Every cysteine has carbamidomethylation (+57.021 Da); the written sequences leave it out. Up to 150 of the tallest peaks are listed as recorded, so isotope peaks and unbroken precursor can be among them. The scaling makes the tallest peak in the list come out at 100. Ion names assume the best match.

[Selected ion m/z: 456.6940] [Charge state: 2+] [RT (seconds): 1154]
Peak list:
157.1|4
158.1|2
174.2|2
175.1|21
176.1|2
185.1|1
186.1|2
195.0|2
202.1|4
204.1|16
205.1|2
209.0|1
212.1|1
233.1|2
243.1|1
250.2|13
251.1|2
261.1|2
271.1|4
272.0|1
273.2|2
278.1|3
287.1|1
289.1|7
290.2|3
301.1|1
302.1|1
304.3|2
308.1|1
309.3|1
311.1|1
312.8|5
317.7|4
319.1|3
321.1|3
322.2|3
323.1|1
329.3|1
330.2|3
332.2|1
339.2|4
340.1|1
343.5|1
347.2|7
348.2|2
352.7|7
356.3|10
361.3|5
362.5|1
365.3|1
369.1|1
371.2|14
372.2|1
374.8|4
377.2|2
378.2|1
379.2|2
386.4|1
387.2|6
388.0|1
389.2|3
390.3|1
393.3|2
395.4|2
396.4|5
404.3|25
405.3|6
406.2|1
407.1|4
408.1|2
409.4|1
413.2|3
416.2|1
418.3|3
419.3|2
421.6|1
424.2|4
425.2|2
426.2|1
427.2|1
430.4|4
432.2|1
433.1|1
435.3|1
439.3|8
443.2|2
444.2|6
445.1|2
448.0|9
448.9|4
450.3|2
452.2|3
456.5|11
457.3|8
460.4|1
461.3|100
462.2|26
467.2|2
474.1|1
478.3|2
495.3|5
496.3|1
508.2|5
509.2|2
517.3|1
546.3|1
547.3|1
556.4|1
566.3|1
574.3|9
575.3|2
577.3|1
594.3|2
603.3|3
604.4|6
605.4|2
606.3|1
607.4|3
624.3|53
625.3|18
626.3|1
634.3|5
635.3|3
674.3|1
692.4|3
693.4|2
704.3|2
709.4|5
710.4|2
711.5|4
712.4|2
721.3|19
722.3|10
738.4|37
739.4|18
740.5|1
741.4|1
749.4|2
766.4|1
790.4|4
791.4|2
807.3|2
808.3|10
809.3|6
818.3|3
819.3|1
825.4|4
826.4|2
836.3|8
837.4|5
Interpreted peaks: 290.2 is y2 | 347.2 is y3 | 404.3 is y4 | 461.3 is y5 | 624.3 is y6 | 738.4 is y7 | 825.4 is y8 | 289.1 is b3 | 452.2 is b4 | 330.2 is y3-NH3 | 387.2 is y4-NH3 | 444.2 is y5-NH3 | 808.3 is y8-NH3 | 271.1 is b3-H2O | 261.1 is a3 | 175.1 is b2 or y1 | 721.3 is y7-NH3 or b8-NH3 | 448.0 is parent-H2O++ | 405.3 is y4 M+1 | 445.1 is y5-NH3 M+1 | 462.2 is y5 M+1 | 625.3 is y6 M+1 | 739.4 is y7 M+1 | 809.3 is y8-NH3 M+1 | 826.4 is y8 M+1
Best candidate: SSNYGGGDR
Assignment confidence: high, 99%
PTMs: none
Formula: C35H53N13O16
Mass error: +0.1 ppm
Bonds covered: 7 of 8
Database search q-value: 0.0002
Neutral mass: 911.373 Da
Residues the ladder does not order: D8-R9

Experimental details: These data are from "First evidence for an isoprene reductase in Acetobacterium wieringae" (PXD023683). Sample details: organism: enrichment culture (Acetobacterium wieringae and Comamonas sp.); material: cells; medium: H2/bicarbonate minimal medium; treatment: isoprene; time: 10 days. Proteins were cut into peptides with trypsin. Tandem mass spectra were obtained on Orbitrap Fusion Lumos by means of HCD fragmentation. Fragment tolerance: 0.5 m/z.